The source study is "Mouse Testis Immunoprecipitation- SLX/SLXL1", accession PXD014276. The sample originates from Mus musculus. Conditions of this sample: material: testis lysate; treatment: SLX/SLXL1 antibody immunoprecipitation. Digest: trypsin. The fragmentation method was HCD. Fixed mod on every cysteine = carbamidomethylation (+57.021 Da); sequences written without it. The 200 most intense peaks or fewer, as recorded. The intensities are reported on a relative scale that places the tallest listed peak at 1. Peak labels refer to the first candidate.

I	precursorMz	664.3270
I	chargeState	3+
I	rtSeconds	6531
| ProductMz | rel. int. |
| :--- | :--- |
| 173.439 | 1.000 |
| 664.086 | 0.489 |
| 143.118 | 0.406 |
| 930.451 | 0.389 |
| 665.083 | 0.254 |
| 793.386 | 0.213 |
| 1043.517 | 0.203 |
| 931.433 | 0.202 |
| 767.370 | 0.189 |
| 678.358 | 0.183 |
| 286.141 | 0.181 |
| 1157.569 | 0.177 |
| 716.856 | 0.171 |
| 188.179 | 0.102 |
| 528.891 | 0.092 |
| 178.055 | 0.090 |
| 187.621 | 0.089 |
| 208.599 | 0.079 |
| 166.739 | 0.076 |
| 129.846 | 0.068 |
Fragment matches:
y(5)	678.358
y(6)	793.386
y(7)	930.451
y(8)	1043.517
y(9)	1157.569
y(11)++	716.856
y(12)++	767.370
b(3)	286.141
b(9)-NH3	931.433
a(2)	143.118
Candidates, best first:
#1 GLDATTFQNIHDFNELR | high, 99%
Modifications: none; Chemical formula: C87H131N25O29; Calculated mass: 1989.9545 Da; Precursor error: +2.4 ppm; Cleavages seen: 8 of 16; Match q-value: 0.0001; Organism: Mus musculus; Observed mass: 1989.959 Da; Order taken from the database: G1-D3, A4-T5, F7-Q8, F13-R17